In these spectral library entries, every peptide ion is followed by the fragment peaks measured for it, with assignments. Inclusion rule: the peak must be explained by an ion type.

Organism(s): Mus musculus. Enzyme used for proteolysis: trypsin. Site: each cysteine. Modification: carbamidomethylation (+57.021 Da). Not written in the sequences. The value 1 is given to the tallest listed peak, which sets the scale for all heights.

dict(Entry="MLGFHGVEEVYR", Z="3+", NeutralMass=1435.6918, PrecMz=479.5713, masses=np.array([102.055,104.053,110.072,112.087,120.081,136.076,158.093,175.119,195.087,201.123,217.137,229.118,245.131,257.139,285.134,321.155,338.179,342.156,399.179,437.254,455.238,485.743,494.746,566.293,568.285,587.786,596.790,644.328,653.332,677.329,695.333,794.404,851.424,988.486]), heights=np.array([0.11,0.53,0.73,0.04,0.74,0.68,0.06,0.41,0.07,0.07,0.68,0.03,0.08,0.04,0.08,0.07,0.08,0.19,0.07,0.12,0.05,0.06,0.84,0.13,0.05,0.04,0.32,0.04,0.28,0.03,0.28,0.23,1.00,0.12]), label=["E immonium","M immonium","H immonium","R-NH3 immonium","F immonium","Y immonium","y1-NH3","y1","internal HG","internal VE-CO","a2","internal VE","b2","internal FH-CO","internal FH","y2-NH3","y2","internal GFH","internal GFHG","y3","internal LGFH","y8-H2O^2+","y8^2+","y4","y9^2+","y10-H2O^2+","y10^2+","y11-H2O^2+","y11^2+","y5-H2O","y5","y6","y7","y8"])
Match confidence: very high

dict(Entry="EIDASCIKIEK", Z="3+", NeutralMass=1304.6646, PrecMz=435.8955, masses=np.array([102.055,129.102,130.086,133.043,147.113,215.139,225.123,243.134,258.144,276.155,301.096,319.105,340.150,361.155,371.228,389.239,395.728,430.238,439.244,474.763,515.301,517.337,523.267,532.276,630.417,790.452,877.480,917.436]), heights=np.array([0.23,1.00,0.47,0.17,0.83,0.99,0.37,0.07,0.23,0.19,0.05,0.05,0.18,0.07,0.07,0.19,0.23,0.09,0.90,0.41,0.05,0.31,0.18,0.66,0.33,0.29,0.41,0.07]), label=["a1","y1-H2O","y1-NH3","C(cam) immonium","y1","a2","b2-H2O","b2","y2-H2O","y2","internal ASC-H2O","internal ASC","b3-H2O","internal SCI","y3-H2O","y3","y6^2+","y7-H2O^2+","y7^2+","y8^2+","internal CIKI","y4","y9-H2O^2+","y9^2+","y5","y6","y7","b8"])
Match confidence: very high